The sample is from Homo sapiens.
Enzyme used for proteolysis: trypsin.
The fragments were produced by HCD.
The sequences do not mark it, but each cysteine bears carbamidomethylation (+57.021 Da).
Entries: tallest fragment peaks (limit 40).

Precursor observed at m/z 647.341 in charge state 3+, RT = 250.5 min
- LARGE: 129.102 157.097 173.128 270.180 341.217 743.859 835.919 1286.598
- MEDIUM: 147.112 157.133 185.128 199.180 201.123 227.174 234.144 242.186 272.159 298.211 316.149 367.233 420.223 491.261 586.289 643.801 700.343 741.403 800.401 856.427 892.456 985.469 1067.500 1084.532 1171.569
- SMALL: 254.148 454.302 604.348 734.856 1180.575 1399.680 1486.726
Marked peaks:
* 147.112 = y1
* 234.144 = y2
* 420.223 = y3
* 491.261 = y4
* 604.348 = y5
* 741.403 = y6
* 856.427 = y7
* 985.469 = y8
* 1084.532 = y9
* 1171.569 = y10
* 586.289 = y10(2+)
* 1286.598 = y11
* 643.801 = y11(2+)
* 1399.680 = y12
* 700.343 = y12(2+)
* 743.859 = y13(2+)
* 800.401 = y14(2+)
* 835.919 = y15(2+)
* 892.456 = y16(2+)
* 157.097 = b1
* 270.180 = b2
* 341.217 = b3
* 454.302 = b4
* 734.856 = y13-H2O(2+)
* 129.102 = a1
* 242.186 = a2
* 157.133 = internal IA-CO
* 173.128 = internal LS-CO
* 185.128 = internal IA
* 201.123 = internal LS
* 254.148 = internal ALS-H2O
* 272.159 = internal ALS
* 298.211 = internal IAL
* 316.149 = internal SID
Proposed sequence: [+43.0058]-LIALSIDSVEDHLAWSK, probability 99%
PTMs: carbamylation on the N-terminus; Monoisotopic mass: 1939.0051 Da; Explained intensity: 93%; Source protein: Peroxiredoxin-6 (PRDX6, P30041); Residues: 68-84; Precursor neutral mass: 1939.001 Da; Order not shown by the fragments: none